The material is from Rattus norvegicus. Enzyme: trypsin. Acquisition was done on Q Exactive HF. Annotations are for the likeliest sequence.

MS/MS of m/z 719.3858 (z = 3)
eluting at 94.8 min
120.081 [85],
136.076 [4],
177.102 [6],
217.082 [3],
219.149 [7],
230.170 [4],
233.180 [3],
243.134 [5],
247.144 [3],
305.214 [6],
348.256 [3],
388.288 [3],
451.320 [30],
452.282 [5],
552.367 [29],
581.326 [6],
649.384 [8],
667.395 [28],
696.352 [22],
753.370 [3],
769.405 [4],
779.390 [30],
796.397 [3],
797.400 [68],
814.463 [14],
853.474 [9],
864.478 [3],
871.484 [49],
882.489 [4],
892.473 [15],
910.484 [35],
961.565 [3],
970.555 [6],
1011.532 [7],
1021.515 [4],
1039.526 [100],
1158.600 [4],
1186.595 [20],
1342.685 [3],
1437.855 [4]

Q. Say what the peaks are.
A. y1 +K[TMTpro] (451.320); y2 +T (552.367); y3 +D (667.395); y4 +F (814.463); y5 +G (871.484); y6 +V (970.555); b1 +[TMTpro]-F (452.282); b2 +E (581.326); b3 +D (696.352); b4 +T (797.400); b5 +L (910.484); b6 +E (1039.526); b7 +F (1186.595); b9 +VG (1342.685); y3-H2O (649.384); y5-H2O (853.474); b4-H2O (779.390); b5-H2O (892.473); b6-H2O (1021.515); a4 (769.405); a5 (882.489); a6 (1011.532); a7 (1158.600); internal DT (217.082); internal FV-CO (219.149); internal LE (243.134); internal FV (247.144); imm F (120.081); whole tag (305.214)

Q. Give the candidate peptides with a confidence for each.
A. [TMTpro]-FEDTLEFVGFDTK[TMTpro]
How sure: 99%
Next best: none in contention

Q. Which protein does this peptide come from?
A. Cullin-4B (Cul4b, A6JMK5), residues 177 to 189.

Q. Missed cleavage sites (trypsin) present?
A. It has none.

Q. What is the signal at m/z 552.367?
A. m/z 552.367, ion y2, the last 2 residues (TK), charge 1+.

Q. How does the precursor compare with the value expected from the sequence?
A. Calc. m/z 719.3851, error +1.0 ppm.